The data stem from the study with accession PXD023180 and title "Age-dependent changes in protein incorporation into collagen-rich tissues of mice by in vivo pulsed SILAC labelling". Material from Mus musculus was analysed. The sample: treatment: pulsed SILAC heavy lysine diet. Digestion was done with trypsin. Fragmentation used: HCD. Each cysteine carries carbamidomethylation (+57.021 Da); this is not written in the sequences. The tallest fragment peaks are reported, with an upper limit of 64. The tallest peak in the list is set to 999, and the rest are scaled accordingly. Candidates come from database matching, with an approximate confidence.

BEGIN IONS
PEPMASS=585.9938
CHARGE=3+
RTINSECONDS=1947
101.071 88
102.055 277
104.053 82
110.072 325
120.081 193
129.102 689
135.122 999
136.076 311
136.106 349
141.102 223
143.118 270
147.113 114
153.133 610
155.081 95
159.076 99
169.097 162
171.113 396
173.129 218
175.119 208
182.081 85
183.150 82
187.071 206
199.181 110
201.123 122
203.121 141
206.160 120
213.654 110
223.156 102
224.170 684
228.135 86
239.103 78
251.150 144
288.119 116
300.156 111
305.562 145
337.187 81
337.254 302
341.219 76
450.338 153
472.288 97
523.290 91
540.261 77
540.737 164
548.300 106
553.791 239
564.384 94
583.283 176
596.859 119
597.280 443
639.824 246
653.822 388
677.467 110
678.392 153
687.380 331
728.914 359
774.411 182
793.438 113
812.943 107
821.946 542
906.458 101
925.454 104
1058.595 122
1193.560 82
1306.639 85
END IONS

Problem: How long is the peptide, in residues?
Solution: Its length is 15 residues.

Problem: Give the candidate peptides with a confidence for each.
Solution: LGETYK[+6.0201]DHENIIIAK[+6.0201]
Posterior probability: 99%
Could also be: none close

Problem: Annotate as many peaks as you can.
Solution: 102.055 is immonium E; 110.072 is immonium H; 135.122 is y1-H2O; 136.076 is immonium Y; 136.106 is y1-NH3; 143.118 is a2; 153.133 is y1; 159.076 is int GE-CO; 171.113 is b2; 187.071 is int GE; 206.160 is y2-H2O; 224.170 is y2; 228.135 is int NI; 288.119 is int GET; 300.156 is b3; 337.254 is y3; 341.219 is int NII; 450.338 is y4; 472.288 is y8++; 540.261 is b9++; 548.300 is y14+++; 596.859 is y10++; 597.280 is b10++; 653.822 is b11++; 677.467 is y6; 678.392 is y11++; 728.914 is y12++; 793.438 is y13++; 812.943 is y14-H2O++; 821.946 is y14++; 1058.595 is y9; 1193.560 is b10; 1306.639 is b11